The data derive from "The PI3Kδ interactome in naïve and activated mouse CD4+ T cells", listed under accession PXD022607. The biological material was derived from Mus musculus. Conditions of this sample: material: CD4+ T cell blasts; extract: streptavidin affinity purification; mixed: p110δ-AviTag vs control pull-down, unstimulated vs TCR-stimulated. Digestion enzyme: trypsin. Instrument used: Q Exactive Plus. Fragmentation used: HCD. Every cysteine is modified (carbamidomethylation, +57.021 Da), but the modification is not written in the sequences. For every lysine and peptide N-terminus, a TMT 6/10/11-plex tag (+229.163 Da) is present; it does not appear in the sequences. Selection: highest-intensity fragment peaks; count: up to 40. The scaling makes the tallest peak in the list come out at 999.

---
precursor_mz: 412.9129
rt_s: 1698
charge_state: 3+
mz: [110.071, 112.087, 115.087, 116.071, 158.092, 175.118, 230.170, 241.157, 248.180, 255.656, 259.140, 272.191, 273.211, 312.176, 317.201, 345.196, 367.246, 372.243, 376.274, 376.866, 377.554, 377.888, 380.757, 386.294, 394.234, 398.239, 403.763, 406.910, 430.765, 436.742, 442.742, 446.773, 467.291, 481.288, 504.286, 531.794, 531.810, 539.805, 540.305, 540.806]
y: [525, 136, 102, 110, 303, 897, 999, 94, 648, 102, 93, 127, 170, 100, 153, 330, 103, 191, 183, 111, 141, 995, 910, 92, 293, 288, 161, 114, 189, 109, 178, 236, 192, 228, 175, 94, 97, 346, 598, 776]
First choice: DKTGTTR (prob. 0.95)
Mods: only the fixed ones
Error: -5.7 ppm
Matched intensity: 32%
Bonds covered: 4 of 6
Protein: Rho GTPase-activating protein 18 (Arhgap18, Q8K0Q5)
Peaks accounted for:
112.087 imm R-NH3
158.092 y1-NH3
175.118 y1
230.170 tag ion
259.140 y2-NH3
317.201 a1
345.196 b1
406.910 precursor-H2O^3+
430.765 b4^2+
446.773 y6^2+
481.288 b5^2+
531.810 b6^2+